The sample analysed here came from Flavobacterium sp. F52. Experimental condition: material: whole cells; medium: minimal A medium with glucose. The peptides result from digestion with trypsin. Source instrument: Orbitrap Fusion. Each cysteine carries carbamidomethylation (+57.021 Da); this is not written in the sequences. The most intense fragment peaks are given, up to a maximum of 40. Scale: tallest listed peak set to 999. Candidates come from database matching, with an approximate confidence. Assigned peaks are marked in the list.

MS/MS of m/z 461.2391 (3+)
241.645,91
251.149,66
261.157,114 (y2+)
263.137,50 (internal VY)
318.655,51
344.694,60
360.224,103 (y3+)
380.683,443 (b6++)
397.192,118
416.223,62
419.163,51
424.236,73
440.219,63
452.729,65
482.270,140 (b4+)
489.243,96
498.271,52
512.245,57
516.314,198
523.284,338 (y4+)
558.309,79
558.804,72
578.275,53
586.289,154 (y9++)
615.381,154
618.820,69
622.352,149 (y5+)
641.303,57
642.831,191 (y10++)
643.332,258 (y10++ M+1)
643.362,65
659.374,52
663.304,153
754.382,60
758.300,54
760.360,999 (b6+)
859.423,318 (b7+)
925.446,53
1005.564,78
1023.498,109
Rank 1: PIRDYDVYVNK (very strong)
Modifications: none; Chemical formula: C63H96N16O19; Theoretical neutral mass: 1380.7038 Da; Explained intensity: 60%; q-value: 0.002; Order taken from the database: R3-D4, Y5-D6, N10-K11